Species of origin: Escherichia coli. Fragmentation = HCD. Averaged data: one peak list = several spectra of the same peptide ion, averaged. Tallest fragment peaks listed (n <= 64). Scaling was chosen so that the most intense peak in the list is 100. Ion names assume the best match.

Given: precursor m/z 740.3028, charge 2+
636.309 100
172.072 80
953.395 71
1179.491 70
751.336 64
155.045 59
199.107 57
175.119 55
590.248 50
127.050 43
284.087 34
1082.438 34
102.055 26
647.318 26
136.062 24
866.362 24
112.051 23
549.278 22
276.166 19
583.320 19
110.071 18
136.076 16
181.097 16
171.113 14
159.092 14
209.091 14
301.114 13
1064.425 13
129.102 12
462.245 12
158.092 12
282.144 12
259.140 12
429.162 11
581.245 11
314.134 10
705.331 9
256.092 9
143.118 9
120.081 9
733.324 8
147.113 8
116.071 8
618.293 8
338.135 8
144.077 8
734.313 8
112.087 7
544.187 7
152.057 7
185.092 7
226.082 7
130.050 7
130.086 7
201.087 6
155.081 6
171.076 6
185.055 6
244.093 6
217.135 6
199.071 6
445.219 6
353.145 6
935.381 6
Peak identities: 175.119 (y1+) | 276.166 (y2+) | 462.245 (y3+) | 549.278 (y4+) | 636.309 (y5+) | 751.336 (y6+) | 866.362 (y7+) | 953.395 (y8+) | 1082.438 (y9+) | 1179.491 (y10+) | 590.248 (y10++) | 172.072 (b2+) | 301.114 (b3+) | 158.092 (y1-NH3+) | 259.140 (y2-NH3+) | 445.219 (y3-NH3+) | 618.293 (y5-H2O+) | 733.324 (y6-H2O+) | 734.313 (y6-NH3+) | 935.381 (y8-H2O+) | 1064.425 (y9-H2O+) | 581.245 (y10-H2O++) | 155.045 (b2-NH3+) | 284.087 (b3-NH3+) | 144.077 (a2+) | 226.082 (int. NE-H2O) | 244.093 (int. NE) | 314.134 (int. PES) | 429.162 (int. PESD) | 544.187 (int. PESDN[+0.9840]) | 102.055 (imm(E)) | 112.087 (imm(R-NH3)) | 159.092 (imm(W))
Potential peptides: {"GNEPESDN[+0.9840]SSWTR": 0.99}
Modifications: deamidation on N8; Molecular formula: C59H86N18O27; Calculated mass: 1478.5910 Da; Backbone bonds with an ion: 11 of 12; Order not shown by the fragments: G1-N2